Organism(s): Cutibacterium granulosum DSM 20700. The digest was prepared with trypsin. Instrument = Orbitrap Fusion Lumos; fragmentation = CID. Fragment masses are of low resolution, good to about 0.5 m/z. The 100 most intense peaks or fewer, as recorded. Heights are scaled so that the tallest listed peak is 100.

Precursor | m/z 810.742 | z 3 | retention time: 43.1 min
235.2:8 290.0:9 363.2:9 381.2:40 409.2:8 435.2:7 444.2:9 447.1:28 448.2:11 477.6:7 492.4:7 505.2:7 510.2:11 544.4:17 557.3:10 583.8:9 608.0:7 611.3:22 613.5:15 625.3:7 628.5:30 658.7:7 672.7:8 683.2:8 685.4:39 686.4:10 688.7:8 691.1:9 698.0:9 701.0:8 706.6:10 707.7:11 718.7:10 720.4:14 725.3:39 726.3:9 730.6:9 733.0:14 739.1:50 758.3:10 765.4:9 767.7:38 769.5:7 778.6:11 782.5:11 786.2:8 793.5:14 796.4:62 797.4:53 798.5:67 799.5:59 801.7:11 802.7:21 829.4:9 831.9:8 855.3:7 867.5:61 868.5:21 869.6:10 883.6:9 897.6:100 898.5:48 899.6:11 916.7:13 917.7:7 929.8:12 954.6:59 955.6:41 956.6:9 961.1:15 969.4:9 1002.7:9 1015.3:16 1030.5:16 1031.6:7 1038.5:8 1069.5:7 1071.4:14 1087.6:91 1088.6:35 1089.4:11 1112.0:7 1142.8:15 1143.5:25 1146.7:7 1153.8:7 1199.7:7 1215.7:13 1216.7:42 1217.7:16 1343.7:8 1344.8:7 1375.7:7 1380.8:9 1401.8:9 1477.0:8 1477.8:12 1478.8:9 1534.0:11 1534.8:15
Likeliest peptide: RSAELAGIVGPYEGYAANTEPHK 99%
Mods: none | Theoretical neutral mass: 2429.1975 Da | Intensity explained: 60% | Backbone bonds with an ion: 17 of 22 | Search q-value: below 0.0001 | Protein match: Vitamin B12-dependent ribonucleotide reductase (H641_01046, U1FF72) | Neutral mass: 2429.204 Da | Order not shown by the fragments: R1-E4, P11-Y12, P21-H22
Identified fragments: 363.2 (y3-H2O or y6(2+)) | 381.2 (y3) | 444.2 (b4) | 492.4 (y4-H2O) | 510.2 (y4) | 544.4 (y10(2+)) | 557.3 (b5) | 608.0 (b12(2+)) | 611.3 (y5) | 625.3 (y18(3+)) | 628.5 (b6) | 672.7 (b13(2+)) | 685.4 (b7) | 686.4 (b7 isotope) | 701.0 (b14(2+)) | 725.3 (y6) | 726.3 (y6 isotope) | 739.1 (y13(2+)) | 767.7 (y14(2+)) | 782.5 (b15(2+)) | 796.4 (y7) | 798.5 (b8) | 867.5 (y8) | 868.5 (y8 isotope) | 897.6 (b9) | 898.5 (b9 isotope) | 954.6 (b10) | 955.6 (b10 isotope) | 961.1 (b19(2+)) | 1030.5 (y9) | 1031.6 (y9 isotope) | 1069.5 (y10-H2O) | 1087.6 (y10) | 1088.6 (y10 isotope) | 1142.8 (b22(2+)) | 1216.7 (y11) | 1217.7 (y11 isotope) | 1343.7 (b13) | 1344.8 (b13 isotope)